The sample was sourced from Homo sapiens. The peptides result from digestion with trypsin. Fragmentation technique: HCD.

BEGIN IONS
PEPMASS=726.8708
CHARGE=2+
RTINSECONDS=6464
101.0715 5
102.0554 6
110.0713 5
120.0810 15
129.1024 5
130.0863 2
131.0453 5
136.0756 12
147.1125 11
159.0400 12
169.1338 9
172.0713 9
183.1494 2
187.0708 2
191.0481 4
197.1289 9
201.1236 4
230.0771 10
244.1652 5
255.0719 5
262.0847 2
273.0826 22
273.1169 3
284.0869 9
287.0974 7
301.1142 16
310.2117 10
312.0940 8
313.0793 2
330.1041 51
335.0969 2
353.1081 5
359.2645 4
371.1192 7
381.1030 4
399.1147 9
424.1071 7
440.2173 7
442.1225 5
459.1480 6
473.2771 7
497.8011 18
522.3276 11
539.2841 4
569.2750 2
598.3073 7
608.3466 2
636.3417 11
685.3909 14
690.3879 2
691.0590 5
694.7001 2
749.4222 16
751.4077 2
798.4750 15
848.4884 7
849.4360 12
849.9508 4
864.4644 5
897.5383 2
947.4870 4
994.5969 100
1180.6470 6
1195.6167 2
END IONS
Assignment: (carb)-DNGEPVIYYLVK
Conf.: high, 99%
Other candidates: n/a
Precursor mass error: -1.8 ppm
Explained intensity: 72%
Protein: Chromodomain-helicase-DNA-binding protein 8 (CHD8, Q9HCK8)
Residues: 739-750
Residues the ladder does not order: L10-V11
Peaks accounted for:
y1 +K: 147.1125
y3 +LV: 359.2645
y4 +Y: 522.3276
y5 +Y: 685.3909
y6 +I: 798.4750
y7 +V: 897.5383
y8 +P: 994.5969
y8^2+: 497.8011
b1 +(carb)-D: 159.0400
b2 +N: 273.0826
b3 +G: 330.1041
b4 +E: 459.1480
y1-H2O: 129.1024
y1-NH3: 130.0863
b2-H2O: 255.0719
b3-H2O: 312.0940
b3-NH3: 313.0793
b4-NH3: 442.1225
a1: 131.0453
internal PV-CO: 169.1338
internal NG: 172.0713
internal GE: 187.0708
internal PV: 197.1289
internal NGE: 301.1142
internal PVI: 310.2117
internal IYY: 440.2173
internal PVIY: 473.2771
internal VIYY: 539.2841
internal PVIYY: 636.3417
internal PVIYYL: 749.4222
imm E: 102.0554
imm Y: 136.0756